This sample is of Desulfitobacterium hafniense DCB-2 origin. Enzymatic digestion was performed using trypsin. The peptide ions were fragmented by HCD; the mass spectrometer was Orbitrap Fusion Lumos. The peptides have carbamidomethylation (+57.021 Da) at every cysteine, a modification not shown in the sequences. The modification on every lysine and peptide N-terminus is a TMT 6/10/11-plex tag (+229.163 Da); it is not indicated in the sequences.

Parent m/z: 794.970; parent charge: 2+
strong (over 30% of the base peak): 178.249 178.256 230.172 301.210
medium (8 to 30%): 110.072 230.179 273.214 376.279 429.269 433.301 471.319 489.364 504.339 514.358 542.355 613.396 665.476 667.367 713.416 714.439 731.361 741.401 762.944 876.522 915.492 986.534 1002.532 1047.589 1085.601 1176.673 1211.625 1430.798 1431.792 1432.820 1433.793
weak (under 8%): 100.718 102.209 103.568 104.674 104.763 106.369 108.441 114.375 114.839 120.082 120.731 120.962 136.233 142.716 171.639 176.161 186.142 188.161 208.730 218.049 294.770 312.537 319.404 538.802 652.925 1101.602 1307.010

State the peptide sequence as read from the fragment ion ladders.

The neutral mass calculated from the precursor m/z 794.970 and charge 2+ is 1587.925 Da.

In the y series, reading runs from the C-terminus and begins at water plus a proton (19.018):
y1 376.279: +357.261 = K(+229.16)
y2 433.301: +57.022 = G
y3 504.339: +71.038 = A
y? 876.522: +372.183 = a stretch of undetermined residues
y? 1047.589: +171.067 = possibly G + N
Beyond the last y ion, up to the whole peptide (MH+): 541.34 = a stretch of undetermined residues

b series, N-terminal residue first, counted from a proton (1.007):
b1 301.210: +300.203 = A with the terminal +229.16
b2 429.269: +128.059 = Q
b3 542.355: +113.086 = L/I
b5 713.416: +171.061 = possibly G + N
b? 915.492: +202.076 = possibly A + M, or D + S, or T + T
b? 986.534: +71.042 = A
b? 1085.601: +99.067 = V
Subtracting water and the last b ion from MH+: 485.32 = possibly K(+229.16) + Q

Reading, N- to C-terminus: AQL<171.061><202.076>AVAGK (unresolved stretches are given as masses). Any L could be I.

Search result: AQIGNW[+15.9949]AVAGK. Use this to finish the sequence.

171.061: GN, 171.064 by calculation
202.076: W[+15.9949], 202.074 by calculation
Calculated mass 1587.914 Da; observed 1587.925 Da.

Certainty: 90%
Interpreted peaks: 376.279 is y1; 433.301 is y2; 504.339 is y3; 876.522 is y6; 1047.589 is y8; 301.210 is b1; 429.269 is b2; 542.355 is b3; 713.416 is b5; 915.492 is b6; 986.534 is b7; 1085.601 is b8; 273.214 is a1; 514.358 is a3; 230.172 is tag ion